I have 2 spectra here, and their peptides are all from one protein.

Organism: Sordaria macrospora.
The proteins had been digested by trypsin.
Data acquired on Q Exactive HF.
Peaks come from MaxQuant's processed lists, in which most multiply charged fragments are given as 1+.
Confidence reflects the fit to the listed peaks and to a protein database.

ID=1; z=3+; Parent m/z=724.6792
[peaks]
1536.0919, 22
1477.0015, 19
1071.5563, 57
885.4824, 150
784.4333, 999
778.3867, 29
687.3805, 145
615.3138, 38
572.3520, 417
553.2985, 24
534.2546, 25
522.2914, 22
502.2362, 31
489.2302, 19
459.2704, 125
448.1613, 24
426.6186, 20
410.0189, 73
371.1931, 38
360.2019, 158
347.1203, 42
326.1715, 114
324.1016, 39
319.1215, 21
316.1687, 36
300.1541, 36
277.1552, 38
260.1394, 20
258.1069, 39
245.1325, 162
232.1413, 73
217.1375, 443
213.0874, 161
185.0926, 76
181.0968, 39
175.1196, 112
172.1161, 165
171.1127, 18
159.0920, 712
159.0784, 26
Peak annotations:
* 159.09 = W immonium
* 175.12 = y1
* 185.09 = int(PD-CO)
* 213.09 = int(PD)
* 217.14 = a2
* 232.14 = y2
* 245.13 = b2
* 258.11 = int(AGE)
* 277.16 = int(LY)
* 300.15 = int(GEL)
* 316.17 = b3
* 319.12 = int(C(cam)W-CO)
* 324.10 = int(YC(cam))
* 326.17 = int(PDL)
* 347.12 = int(C(cam)W)
* 360.20 = y3
* 371.19 = int(LAGE)
* 459.27 = y4
* 502.24 = b5
* 553.30 = int(PDLVQ)
* 572.35 = y5
* 615.31 = b6
* 687.38 = y6
* 778.39 = b7
* 784.43 = y7
* 885.48 = y8
* 1071.56 = y9
Match: MLAGELYYC(cam)WTPDLVQGR (99%)

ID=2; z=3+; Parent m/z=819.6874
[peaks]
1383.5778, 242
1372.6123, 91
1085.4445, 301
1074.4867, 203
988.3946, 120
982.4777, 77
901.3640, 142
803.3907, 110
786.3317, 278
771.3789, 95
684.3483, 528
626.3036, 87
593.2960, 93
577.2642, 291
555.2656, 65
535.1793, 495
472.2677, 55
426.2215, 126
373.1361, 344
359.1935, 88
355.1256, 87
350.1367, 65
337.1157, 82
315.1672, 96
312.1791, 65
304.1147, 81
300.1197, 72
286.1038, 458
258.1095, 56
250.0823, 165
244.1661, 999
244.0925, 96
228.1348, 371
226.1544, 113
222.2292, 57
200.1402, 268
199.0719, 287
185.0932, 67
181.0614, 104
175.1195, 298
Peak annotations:
* 175.12 = y1
* 185.09 = int(SP)
* 199.07 = b2-H2O
* 244.09 = int(EN)
* 286.10 = b3-H2O
* 300.12 = int(DPS)
* 304.11 = b3
* 312.18 = y2
* 373.14 = b4-H2O
* 426.22 = y3
* 472.27 = int(PAFR)
* 555.27 = y4
* 577.26 = b11-H2O²⁺
* 626.30 = y5
* 684.35 = int(PAFRPD)
* 786.33 = y6
* 901.36 = y7
* 988.39 = y8
* 1074.49 = b10
* 1085.44 = y9
* 1372.61 = b13
* 1383.58 = y12
Match: (ac)-SSSSPAFRPDPSNPSDC(cam)AENHR (99%)

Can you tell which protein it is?
Maltose/galactoside acetyltransferase domain-containing protein (SMACR_08658, A0A8S8ZKL0).

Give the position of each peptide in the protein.
SSSSPAFRPDPSNPSDCAENHR (2-23), MLAGELYYCWTPDLVQGR (25-42).

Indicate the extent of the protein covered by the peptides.
They cover 40 of 242 residues (17%).